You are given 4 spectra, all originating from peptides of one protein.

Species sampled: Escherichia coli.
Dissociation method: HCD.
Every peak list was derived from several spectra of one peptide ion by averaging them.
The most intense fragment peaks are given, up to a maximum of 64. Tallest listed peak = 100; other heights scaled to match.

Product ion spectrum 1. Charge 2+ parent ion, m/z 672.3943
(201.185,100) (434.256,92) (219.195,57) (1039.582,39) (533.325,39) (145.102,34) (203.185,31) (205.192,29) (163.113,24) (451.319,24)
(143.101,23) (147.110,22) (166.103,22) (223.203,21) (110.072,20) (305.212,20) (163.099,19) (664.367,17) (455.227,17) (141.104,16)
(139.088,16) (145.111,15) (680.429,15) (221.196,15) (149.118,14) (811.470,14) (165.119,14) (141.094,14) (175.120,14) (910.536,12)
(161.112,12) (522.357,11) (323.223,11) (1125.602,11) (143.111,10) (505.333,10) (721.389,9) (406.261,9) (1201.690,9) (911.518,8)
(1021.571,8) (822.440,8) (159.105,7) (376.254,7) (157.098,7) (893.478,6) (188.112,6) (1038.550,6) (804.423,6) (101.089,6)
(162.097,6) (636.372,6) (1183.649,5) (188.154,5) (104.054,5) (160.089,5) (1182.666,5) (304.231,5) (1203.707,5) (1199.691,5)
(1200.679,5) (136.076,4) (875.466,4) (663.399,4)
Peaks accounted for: 104.054 (immonium M), 305.212 (cleaved tag), 406.261 (a1), 434.256 (b1), 451.319 (y1), 505.333 (a2), 522.357 (y2), 533.325 (b2), 636.372 (a3), 663.399 (prec-H2O++), 664.367 (b3), 680.429 (y4), 721.389 (b4), 804.423 (b5-H2O), 811.470 (y5), 822.440 (b5), 875.466 (b6-H2O), 893.478 (b6), 910.536 (y6)
ID: [iTRAQ8plex]-EVMGTAK[iTRAQ8plex]
Confidence: high
Also possible: -

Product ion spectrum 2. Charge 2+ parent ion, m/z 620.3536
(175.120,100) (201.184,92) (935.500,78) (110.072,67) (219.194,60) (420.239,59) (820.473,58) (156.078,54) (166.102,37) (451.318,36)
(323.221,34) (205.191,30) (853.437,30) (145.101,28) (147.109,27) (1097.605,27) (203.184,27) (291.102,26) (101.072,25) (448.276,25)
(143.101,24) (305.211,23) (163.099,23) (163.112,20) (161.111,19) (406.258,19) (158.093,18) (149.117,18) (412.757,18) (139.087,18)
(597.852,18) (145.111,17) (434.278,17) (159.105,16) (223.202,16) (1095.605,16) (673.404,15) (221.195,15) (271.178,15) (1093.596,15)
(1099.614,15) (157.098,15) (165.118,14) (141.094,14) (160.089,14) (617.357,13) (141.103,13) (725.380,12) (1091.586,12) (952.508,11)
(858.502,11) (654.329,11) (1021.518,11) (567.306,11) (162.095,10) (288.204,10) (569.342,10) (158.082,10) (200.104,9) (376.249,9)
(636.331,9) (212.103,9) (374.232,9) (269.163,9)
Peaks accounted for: 101.072 (immonium Q), 158.093 (y1-NH3), 175.120 (y1), 271.178 (y2-NH3), 288.204 (y2), 305.211 (cleaved tag), 420.239 (b1), 567.306 (b2), 569.342 (y5-NH3), 636.331 (b3-H2O), 673.404 (y6), 725.380 (b4), 820.473 (y7), 853.437 (b5), 952.508 (b6)
ID: [iTRAQ8plex]-DFSAQVLR
Confidence: high
Also possible: -

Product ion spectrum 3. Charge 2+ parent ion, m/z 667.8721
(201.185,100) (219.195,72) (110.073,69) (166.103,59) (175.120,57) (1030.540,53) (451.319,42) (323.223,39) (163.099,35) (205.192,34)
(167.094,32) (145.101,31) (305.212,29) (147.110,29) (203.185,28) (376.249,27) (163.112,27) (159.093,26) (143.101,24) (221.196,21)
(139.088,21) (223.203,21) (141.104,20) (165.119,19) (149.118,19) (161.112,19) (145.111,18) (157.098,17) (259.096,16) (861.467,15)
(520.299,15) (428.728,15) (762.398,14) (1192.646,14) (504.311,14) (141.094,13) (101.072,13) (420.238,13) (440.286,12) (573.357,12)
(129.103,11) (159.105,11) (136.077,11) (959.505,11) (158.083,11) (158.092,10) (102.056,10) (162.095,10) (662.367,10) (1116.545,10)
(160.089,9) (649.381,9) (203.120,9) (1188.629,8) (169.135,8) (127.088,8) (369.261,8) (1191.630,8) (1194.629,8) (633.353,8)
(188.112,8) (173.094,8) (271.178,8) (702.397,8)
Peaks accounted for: 101.072 (immonium Q), 102.056 (immonium E), 158.092 (y1-NH3), 159.093 (immonium W), 175.120 (y1), 271.178 (y2-NH3), 305.212 (cleaved tag), 376.249 (b1), 504.311 (b2), 573.357 (y4), 633.353 (b3), 702.397 (y5), 762.398 (b4), 861.467 (b5), 959.505 (y7)
ID: [iTRAQ8plex]-AQEEVWIR
Confidence: high
Also possible: -

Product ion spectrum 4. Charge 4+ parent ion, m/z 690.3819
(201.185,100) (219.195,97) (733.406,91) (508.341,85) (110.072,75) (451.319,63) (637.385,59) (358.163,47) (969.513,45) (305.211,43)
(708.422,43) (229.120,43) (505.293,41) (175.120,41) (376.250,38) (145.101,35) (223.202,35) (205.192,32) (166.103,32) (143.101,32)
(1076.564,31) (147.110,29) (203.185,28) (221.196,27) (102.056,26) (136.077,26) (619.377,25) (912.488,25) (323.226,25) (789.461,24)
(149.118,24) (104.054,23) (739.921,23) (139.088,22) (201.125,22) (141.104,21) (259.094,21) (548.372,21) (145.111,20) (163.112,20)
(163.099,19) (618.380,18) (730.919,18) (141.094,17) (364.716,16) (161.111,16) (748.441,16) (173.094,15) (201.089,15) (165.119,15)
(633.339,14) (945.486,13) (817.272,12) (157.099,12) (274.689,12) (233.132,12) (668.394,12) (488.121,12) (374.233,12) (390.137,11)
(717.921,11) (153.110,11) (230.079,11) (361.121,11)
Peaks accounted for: 102.056 (immonium E), 104.054 (immonium M), 305.211 (cleaved tag), 358.163 (internal-ELD), 361.121 (internal-MDN), 376.250 (b1), 451.319 (y1), 505.293 (b2), 508.341 (y2), 618.380 (b3), 619.377 (y3-H2O), 637.385 (y3), 708.422 (y4), 730.919 (b8-H2O++), 733.406 (b4), 739.921 (b8++), 789.461 (b9++), 912.488 (b11++), 945.486 (b6), 969.513 (b12++)
ID: [iTRAQ8plex]-AELDPDK[iTRAQ8plex]TVMDNLAEGK[iTRAQ8plex]
Confidence: high
Also possible: -

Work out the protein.
ATP-binding protein Uup (uup, P43672).

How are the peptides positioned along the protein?
AQEEVWIR (264-271), EVMGTAK (300-306), DFSAQVLR (337-344), AELDPDKTVMDNLAEGK (392-408).

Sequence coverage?
6% of the sequence (40 out of 635 residues).